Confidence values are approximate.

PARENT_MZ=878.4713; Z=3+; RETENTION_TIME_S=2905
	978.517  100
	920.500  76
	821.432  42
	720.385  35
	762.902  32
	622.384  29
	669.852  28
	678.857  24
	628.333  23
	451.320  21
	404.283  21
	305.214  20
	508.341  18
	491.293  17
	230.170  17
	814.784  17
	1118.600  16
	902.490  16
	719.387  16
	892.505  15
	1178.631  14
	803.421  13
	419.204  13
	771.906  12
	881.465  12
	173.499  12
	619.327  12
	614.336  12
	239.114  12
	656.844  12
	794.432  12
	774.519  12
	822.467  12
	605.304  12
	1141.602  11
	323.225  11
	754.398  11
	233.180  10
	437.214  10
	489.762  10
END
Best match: [+304.2071]-VNSDTVPTHTVSLPSGDNGK[+304.2071]
Reliability: firm
Other candidates: none
Molecular formula: C100[13C]14H187N27[15N]4O39
Backbone bonds with an ion: 15 of 19
Protein's organism: Rattus norvegicus
Assigned peaks:
- internal TH, 239.114
- tag ion, 305.214
- b(1), 404.283
- internal PTHT, 437.214
- y(1), 451.320
- y(7)²⁺, 489.762
- y(2), 508.341
- b(9)-H2O²⁺, 619.327
- y(3), 622.384
- b(9)²⁺, 628.333
- b(10)-H2O²⁺, 669.852
- b(10)²⁺, 678.857
- b(4), 720.385
- b(12)-H2O²⁺, 762.902
- b(12)²⁺, 771.906
- y(5), 794.432
- b(5)-H2O, 803.421
- b(5), 821.432
- y(6), 881.465
- a(6), 892.505
- b(6)-H2O, 902.490
- b(6), 920.500
- y(7), 978.517
- b(8), 1118.600
- y(9), 1178.631

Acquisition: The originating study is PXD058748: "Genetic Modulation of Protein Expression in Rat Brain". The sample analysed here came from Rattus norvegicus. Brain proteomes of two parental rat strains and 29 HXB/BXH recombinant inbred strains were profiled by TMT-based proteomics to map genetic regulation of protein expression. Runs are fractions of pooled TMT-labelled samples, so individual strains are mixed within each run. Experimental condition: material: whole brain. Digestion protease: trypsin. Measured on Orbitrap Fusion (HCD).